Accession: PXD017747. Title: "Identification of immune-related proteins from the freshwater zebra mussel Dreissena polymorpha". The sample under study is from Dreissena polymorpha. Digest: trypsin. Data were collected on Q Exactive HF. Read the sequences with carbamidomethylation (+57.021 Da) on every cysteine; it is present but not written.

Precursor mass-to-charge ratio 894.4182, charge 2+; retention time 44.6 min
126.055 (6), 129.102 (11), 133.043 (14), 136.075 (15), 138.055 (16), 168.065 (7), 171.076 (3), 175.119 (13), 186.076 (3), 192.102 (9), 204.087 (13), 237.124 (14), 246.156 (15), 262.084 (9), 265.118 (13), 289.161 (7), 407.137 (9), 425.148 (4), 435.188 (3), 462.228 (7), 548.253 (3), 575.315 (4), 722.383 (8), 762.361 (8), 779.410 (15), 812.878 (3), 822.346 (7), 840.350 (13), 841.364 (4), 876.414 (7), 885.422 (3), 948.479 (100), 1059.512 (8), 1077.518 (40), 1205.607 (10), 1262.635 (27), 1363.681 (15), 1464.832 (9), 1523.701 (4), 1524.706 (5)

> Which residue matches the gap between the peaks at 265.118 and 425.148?
The spacing comes out at 160.030. That corresponds to cysteine (C) with carbamidomethylation, residue mass 160.031.

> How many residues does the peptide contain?
The peptide is 15 residues long.

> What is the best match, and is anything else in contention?
1. YTCTGKEPEFLSEAR [99%]

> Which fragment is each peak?
948.48 -> y8 | 1077.52 -> y9 | 1262.64 -> y11 | 136.08 -> immonium Y | 1363.68 -> y12 | 246.16 -> y2 | 133.04 -> immonium C(cam) | 237.12 -> a2 | 840.35 -> b7 | 175.12 -> y1 | 265.12 -> b2 | 1205.61 -> y10 | 262.08 -> int TC | 407.14 -> b3-H2O | 722.38 -> y6 | 1059.51 -> y9-H2O | 762.36 -> y13²⁺ | 822.35 -> b7-H2O | 462.23 -> y4 | 1524.71 -> y13 13C | 425.15 -> b3 | 575.32 -> y5 | 1523.70 -> y13 | 812.88 -> y14²⁺

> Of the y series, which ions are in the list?
y1, y2, y4, y5, y6, y8, y9, y10, y11, y12, y13 and y14.

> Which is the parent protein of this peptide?
Uncharacterized protein (DPMN_031324, A0A9D4RH80), residues 2599 to 2613.

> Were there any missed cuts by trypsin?
Yes, 1: after K6.

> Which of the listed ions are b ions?
b2, b3 and b7.